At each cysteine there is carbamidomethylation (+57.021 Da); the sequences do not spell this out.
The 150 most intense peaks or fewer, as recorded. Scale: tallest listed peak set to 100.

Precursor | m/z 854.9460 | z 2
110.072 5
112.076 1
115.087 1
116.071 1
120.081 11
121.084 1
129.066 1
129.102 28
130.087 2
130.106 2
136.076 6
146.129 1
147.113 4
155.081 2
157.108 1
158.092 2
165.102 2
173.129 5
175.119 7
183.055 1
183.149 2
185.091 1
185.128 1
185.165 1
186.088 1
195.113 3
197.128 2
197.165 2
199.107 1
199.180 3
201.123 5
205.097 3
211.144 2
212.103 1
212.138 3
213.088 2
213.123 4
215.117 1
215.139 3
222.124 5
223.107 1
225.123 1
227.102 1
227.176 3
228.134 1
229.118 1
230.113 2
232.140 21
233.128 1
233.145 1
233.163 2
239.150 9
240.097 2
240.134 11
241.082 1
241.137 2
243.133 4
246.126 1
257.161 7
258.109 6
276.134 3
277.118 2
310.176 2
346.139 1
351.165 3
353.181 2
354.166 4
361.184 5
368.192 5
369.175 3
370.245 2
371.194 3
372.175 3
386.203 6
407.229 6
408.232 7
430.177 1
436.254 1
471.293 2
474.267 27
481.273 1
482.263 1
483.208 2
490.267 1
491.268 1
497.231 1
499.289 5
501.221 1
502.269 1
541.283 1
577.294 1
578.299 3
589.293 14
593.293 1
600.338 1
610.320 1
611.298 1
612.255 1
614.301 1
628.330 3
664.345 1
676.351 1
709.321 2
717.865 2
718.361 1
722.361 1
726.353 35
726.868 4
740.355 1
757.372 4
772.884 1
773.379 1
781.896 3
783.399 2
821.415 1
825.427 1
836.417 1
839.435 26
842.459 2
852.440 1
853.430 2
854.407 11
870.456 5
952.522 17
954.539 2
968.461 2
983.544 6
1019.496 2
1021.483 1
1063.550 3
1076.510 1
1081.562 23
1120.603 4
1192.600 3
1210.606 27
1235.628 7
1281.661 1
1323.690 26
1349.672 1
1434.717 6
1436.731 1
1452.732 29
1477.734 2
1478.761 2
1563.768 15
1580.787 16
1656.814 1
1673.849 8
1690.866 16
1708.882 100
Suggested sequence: KQELEELLHDLEGR (99%)
Modifications: none | Precursor error: -1.0 ppm | Order not fixed by the main ion series: none
Fragment ions: y1 at 175.119; y2 at 232.140; y3 at 361.184; y4 at 474.267; y5 at 589.293; y6 at 726.353; y7 at 839.435; y8 at 952.522; y9 at 1081.562; y9^2+ at 541.283; y10 at 1210.606; y11 at 1323.690; y12 at 1452.732; y12^2+ at 726.868; y13 at 1580.787; b2 at 257.161; b3 at 386.203; b4 at 499.289; b5 at 628.330; b6 at 757.372; b7 at 870.456; b8 at 983.544; b9 at 1120.603; b10 at 1235.628; y1-H2O at 157.108; y1-NH3 at 158.092; y2-NH3 at 215.117; y6-NH3 at 709.321; y9-H2O at 1063.550; y10-H2O at 1192.600; y12-H2O at 1434.717; y12-H2O^2+ at 717.865; y13-NH3 at 1563.768; y13-H2O^2+ at 781.896; b2-H2O at 239.150; b2-NH3 at 240.134; b3-H2O at 368.192; b3-NH3 at 369.175; b4-H2O at 481.273; b4-NH3 at 482.263; b5-H2O at 610.320; b5-NH3 at 611.298; b7-H2O at 852.440; a4 at 471.293; a5 at 600.338; a7 at 842.459; parent at 1708.882; int(LL-CO) at 199.180; int(DL-CO) at 201.123; int(EL-CO) at 215.139; int(EL-H2O) at 225.123; int(LL) at 227.176; int(DL) at 229.118; int(QE-CO) at 230.113; int(QE-H2O) at 240.097; int(EL) at 243.133; int(QE) at 258.109; int(QEL-H2O) at 353.181; int(ELE-H2O) at 354.166; int(QEL) at 371.194; int(ELE) at 372.175; int(ELEE) at 501.221; immonium H at 110.072; y2 iso1 at 233.145; b2-NH3 iso1 at 241.137; y12-H2O^2+ iso1 at 718.361

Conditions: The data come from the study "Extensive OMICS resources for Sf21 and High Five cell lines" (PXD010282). Species in the dataset: Spodoptera frugiperda and Trichoplusia ni. Recorded for this sample: strain: Sf21; material: cells; extract: tryptic peptides, high pH reversed-phase prefractionated; method: MaxQuant Andromeda peak list, HCD FTMS. The peptides come from proteins digested with trypsin. Multiply charged fragments may be listed at their singly charged m/z, since the data were charge-deconvoluted.